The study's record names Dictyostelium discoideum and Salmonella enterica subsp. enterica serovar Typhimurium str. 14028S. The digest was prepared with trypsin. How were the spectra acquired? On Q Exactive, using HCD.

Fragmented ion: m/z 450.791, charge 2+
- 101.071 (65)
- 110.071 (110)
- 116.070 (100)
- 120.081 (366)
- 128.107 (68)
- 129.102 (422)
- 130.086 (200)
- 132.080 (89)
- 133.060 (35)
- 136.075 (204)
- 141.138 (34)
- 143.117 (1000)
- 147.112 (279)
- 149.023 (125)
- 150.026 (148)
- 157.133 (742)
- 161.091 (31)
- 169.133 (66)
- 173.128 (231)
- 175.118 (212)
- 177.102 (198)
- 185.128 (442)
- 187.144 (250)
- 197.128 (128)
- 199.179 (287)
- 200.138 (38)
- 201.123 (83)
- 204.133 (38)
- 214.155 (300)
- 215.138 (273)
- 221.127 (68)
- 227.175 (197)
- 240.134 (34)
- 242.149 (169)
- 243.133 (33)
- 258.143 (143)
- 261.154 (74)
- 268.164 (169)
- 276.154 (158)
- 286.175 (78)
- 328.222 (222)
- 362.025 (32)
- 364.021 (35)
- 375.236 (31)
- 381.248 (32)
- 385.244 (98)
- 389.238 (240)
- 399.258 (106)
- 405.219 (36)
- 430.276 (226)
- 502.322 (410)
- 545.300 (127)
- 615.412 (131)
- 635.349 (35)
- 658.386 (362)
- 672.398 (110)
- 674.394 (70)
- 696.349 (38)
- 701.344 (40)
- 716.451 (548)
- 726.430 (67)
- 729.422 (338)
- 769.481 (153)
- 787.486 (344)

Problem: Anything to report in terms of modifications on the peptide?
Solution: No modification to report.

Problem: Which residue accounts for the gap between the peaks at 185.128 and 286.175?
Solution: It works out to 101.047, which fits threonine (T) (residue mass 101.048).

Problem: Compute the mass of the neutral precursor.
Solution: 899.567 Da, the result of (m/z minus 1.00728) times 2.

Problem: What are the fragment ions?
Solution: y1 at 147.11, y2 at 276.15, y3 at 389.24, y4 at 502.32, y6 at 716.45, y7 at 787.49, b2 at 185.13, b3 at 286.18, b4 at 399.26, y1-H2O at 129.10, y1-NH3 at 130.09, y2-H2O at 258.14, y7-H2O at 769.48, y7-H2O 2+ at 385.24, b3-H2O at 268.16, b4-H2O at 381.25, a2 at 157.13, internal TIL at 328.22

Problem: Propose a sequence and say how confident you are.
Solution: LATILLEK
Confidence: 99%
Other candidates: n/a

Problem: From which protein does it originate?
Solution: Peptidase M41, FtsH domain-containing protein (rcaA, Q75JS8, Dictyostelium discoideum), residues 769 to 776.